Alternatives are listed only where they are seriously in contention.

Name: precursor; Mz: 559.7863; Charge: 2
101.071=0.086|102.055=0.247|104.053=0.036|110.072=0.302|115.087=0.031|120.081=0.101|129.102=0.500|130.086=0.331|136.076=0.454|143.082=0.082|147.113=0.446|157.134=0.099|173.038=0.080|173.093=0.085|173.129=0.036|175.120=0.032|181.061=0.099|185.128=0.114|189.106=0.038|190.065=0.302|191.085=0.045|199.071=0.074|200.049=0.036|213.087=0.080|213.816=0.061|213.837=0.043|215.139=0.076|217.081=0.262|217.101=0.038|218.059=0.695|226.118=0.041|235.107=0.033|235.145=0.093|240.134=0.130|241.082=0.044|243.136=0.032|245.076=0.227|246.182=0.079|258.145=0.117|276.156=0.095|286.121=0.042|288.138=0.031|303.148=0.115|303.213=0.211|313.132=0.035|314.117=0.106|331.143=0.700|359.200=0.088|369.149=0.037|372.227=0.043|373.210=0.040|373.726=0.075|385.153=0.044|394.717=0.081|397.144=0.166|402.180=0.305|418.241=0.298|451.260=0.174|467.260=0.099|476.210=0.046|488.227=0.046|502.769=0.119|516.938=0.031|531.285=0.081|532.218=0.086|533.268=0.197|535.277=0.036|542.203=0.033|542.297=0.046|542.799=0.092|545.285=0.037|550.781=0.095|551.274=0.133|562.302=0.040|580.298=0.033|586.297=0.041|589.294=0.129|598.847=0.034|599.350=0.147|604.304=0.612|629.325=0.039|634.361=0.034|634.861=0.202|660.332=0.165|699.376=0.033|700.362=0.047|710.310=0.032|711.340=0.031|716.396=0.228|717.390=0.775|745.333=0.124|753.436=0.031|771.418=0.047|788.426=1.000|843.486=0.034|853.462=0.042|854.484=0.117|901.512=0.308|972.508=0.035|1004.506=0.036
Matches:
1) NCLALADDRK [almost certain, 99%]
Modified residues: none
Theoretical neutral mass: 1117.5550 Da
Error: +2.7 ppm
Explained intensity: 58%
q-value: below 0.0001
Organism: Mus musculus
Observed mass: 1117.558 Da
Order not fixed by the main ion series: none
Fragment ions: 147.113: y1, 303.213: y2, 418.241: y3, 533.268: y4, 604.304: y5, 717.390: y6, 359.200: y6++, 788.426: y7, 394.717: y7++, 901.512: y8, 451.260: y8++, 502.769: y9++, 218.059: b2, 331.143: b3, 402.180: b4, 586.297: b6, 129.102: y1-H2O, 130.086: y1-NH3, 699.376: y6-H2O, 700.362: y6-NH3, 200.049: b2-H2O, 313.132: b3-H2O, 314.117: b3-NH3, 385.153: b4-NH3, 190.065: a2, 303.148: a3, 550.781: p-H2O++, 551.274: p-NH3++, 157.134: int(LA-CO), 185.128: int(LA), 189.106: int(CL-CO), 217.101: int(CL), 288.138: int(CLA)

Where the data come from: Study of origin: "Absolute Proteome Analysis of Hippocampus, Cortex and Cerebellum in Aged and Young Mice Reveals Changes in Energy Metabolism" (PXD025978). The sample derives from Mus musculus. The sample: strain: C57BL/10J; extract: SDS lysate, MED FASP LysC and trypsin digest. The proteins were cleaved with trypsin. Fragment spectra were generated by HCD and measured on Q Exactive HF.